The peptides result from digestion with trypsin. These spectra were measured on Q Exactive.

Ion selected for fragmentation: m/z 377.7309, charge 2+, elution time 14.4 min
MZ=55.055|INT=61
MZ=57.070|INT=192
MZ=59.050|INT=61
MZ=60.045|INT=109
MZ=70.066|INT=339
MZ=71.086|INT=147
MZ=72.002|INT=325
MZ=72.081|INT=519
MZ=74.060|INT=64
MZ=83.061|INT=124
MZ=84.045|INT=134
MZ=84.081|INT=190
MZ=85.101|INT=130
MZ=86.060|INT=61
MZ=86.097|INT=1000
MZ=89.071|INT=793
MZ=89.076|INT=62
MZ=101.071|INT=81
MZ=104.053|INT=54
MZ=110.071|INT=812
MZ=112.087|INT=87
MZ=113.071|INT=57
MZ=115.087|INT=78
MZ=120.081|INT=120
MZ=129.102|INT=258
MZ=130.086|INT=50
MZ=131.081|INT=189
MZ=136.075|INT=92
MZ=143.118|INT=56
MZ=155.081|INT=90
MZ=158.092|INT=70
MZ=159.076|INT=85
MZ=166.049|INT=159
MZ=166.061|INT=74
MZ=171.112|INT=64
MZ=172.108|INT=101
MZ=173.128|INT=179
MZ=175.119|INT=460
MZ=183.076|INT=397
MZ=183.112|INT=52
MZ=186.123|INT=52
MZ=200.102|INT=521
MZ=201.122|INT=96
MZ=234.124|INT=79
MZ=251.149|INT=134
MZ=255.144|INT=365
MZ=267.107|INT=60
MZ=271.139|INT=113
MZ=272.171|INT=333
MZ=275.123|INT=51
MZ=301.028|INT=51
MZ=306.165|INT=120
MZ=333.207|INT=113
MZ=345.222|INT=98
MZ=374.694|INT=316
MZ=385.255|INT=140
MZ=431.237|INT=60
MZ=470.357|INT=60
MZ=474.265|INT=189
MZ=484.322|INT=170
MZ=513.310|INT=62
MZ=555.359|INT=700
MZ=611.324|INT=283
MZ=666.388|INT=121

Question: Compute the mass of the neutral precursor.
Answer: It is 753.447 Da, since (m/z − 1.00728) × 2 gives that value.

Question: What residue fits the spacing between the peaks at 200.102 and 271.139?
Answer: Delta = 71.037; match: alanine (A) (residue mass 71.037).

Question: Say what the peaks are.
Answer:
* 175.119 = y1
* 272.171 = y2
* 385.255 = y3
* 484.322 = y4
* 555.359 = y5
* 200.102 = b2
* 271.139 = b3
* 158.092 = y1-NH3
* 255.144 = y2-NH3
* 666.388 = y6-NH3
* 183.076 = b2-NH3
* 172.108 = a2
* 143.118 = internal AV-CO
* 171.112 = internal AV
* 70.066 = imm(P)
* 72.081 = imm(V)
* 84.045 = imm(Q-NH3)
* 86.097 = imm(L/I)
* 101.071 = imm(Q)
* 112.087 = imm(R-NH3)

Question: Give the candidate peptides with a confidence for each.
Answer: AQAVIPR, firm, 99%

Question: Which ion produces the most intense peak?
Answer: m/z 86.097 represents imm(L/I), namely the immonium ion of leucine or isoleucine.

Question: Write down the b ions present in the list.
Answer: b2 and b3.

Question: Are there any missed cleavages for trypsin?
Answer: No.